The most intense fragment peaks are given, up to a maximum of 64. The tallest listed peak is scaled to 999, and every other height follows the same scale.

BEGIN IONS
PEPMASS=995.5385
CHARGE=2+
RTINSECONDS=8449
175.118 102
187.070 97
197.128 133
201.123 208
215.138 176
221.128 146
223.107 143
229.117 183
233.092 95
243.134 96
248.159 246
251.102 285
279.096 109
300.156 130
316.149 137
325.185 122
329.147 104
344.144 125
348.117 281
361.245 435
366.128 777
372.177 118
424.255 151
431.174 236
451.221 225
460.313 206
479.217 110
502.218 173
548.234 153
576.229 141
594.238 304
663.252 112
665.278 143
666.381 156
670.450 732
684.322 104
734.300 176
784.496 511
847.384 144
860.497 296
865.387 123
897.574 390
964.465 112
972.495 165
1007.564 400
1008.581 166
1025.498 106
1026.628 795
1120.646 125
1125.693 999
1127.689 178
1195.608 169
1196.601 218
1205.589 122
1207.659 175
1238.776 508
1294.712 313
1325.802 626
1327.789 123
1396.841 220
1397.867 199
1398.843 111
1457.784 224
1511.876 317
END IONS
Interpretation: YSDLDASLVEINPLVLTK
Match probability: 0.99
Matched intensity: 70%
Cleavages seen: 14 of 17
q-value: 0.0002
Peak labels: int. DA at 187.070, int. LT-H2O at 197.128, int. SL at 201.123, int. LT at 215.138, a2 at 223.107, int. DL at 229.117, b2-H2O at 233.092, int. EI at 243.134, y2 at 248.159, b2 at 251.102, int. LDA at 300.156, int. SDL at 316.149, int. INP at 325.185, int. DLD at 344.144, b3-H2O at 348.117, y3 at 361.245, b3 at 366.128, int. NPLV at 424.255, a4 at 451.221, y4 at 460.313, b4 at 479.217, b5-H2O at 576.229, b5 at 594.238, b6 at 665.278, y6 at 670.450, b7-H2O at 734.300, y7 at 784.496, b8-H2O at 847.384, b8 at 865.387, y8 at 897.574, b9 at 964.465, y9 at 1026.628, y10 at 1125.693, y11 at 1238.776, y12 at 1325.802, y13 at 1396.841, y14 at 1511.876

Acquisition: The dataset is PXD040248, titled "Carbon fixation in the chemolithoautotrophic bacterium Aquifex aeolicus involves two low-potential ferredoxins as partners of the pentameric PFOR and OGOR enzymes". This one is from Aquifex aeolicus. The sample: strain: VF5; material: cells; medium: SME mineral medium with thiosulfate under H2/CO2; time: late exponential phase; extract: total protein extract (5% SDS), S-Trap digestion. The protein sample was treated with trypsin for digestion. Which instrument and fragmentation? Q Exactive and HCD.